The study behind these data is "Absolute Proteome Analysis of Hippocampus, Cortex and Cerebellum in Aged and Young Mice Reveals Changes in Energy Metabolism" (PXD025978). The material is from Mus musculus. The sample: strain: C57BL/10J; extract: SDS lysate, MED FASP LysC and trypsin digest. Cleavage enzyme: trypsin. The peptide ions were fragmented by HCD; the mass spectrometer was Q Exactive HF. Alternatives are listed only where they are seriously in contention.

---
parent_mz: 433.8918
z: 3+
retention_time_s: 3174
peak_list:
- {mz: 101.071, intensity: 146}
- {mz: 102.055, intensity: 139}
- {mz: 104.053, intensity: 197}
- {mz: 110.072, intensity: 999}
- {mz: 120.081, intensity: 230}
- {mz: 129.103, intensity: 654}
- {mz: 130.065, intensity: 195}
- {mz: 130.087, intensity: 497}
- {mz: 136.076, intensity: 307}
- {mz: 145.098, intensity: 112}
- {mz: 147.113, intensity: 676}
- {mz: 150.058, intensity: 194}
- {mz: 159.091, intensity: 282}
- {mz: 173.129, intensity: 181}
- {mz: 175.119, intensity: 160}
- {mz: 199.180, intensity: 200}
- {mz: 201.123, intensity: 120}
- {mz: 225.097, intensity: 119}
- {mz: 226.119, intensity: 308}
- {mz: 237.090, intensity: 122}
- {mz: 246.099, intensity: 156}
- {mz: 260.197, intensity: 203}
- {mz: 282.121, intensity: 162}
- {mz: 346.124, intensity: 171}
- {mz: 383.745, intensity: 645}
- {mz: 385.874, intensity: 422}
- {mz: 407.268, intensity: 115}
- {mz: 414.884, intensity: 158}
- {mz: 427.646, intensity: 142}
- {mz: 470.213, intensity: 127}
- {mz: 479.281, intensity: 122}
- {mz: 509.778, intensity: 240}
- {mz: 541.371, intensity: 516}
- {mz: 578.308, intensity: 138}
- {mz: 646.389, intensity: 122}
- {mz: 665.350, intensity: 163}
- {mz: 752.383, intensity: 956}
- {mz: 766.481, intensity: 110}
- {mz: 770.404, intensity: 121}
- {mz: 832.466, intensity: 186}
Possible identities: {"GSHWWERLTK": "confident"}
Modifications: none; Formula: C60H86N18O15; Calculated monoisotopic mass: 1298.6520 Da; Mass error: +1.2 ppm; Bond coverage: 7 of 9; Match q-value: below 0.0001; Protein match: Very-long-chain (3R)-3-hydroxyacyl-CoA dehydratase 3 (Hacd3, Q8K2C9); Location: 86-95; Measured neutral mass: 1298.654 Da; Residues the ladder does not order: E6-R7, L8-T9
Peak labels: E immonium = 102.06, H immonium = 110.07, y1-H2O+ = 129.10, y1-NH3+ = 130.09, y1+ = 147.11, W immonium = 159.09, b3+ = 282.12, y8+++ = 385.87, y9+++ = 414.88, b7++ = 470.21, y7++ = 509.78, y8++ = 578.31, y5+ = 646.39, y6+ = 832.47